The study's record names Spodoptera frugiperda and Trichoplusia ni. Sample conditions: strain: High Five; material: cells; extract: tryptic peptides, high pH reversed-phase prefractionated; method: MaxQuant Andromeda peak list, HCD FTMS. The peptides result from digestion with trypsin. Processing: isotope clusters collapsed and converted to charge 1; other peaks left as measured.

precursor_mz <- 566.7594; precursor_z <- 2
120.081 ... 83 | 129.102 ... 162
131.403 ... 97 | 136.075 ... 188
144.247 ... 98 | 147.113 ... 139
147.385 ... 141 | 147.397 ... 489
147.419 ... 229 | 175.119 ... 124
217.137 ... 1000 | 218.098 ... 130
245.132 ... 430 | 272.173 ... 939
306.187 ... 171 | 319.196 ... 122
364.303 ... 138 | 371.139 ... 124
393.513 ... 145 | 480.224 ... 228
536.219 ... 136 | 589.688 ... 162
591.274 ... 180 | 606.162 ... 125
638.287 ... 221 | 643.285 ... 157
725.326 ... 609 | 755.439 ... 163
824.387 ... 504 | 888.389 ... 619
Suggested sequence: MLYSSASAM(ox)R (near certain, 99%)
Precursor mass error: -0.9 ppm
Bond coverage: 5 of 9
Organism: Trichoplusia ni
Precursor neutral mass: 1131.504 Da
Residues whose order the peaks leave open: M1-L2, S5-A6, S7-M9
Peak identities: 175.12 -> y1, 480.22 -> y4, 638.29 -> y6, 725.33 -> y7, 888.39 -> y8, 245.13 -> b2, 824.39 -> y8-CH4SO, 217.14 -> a2, 136.08 -> imm Y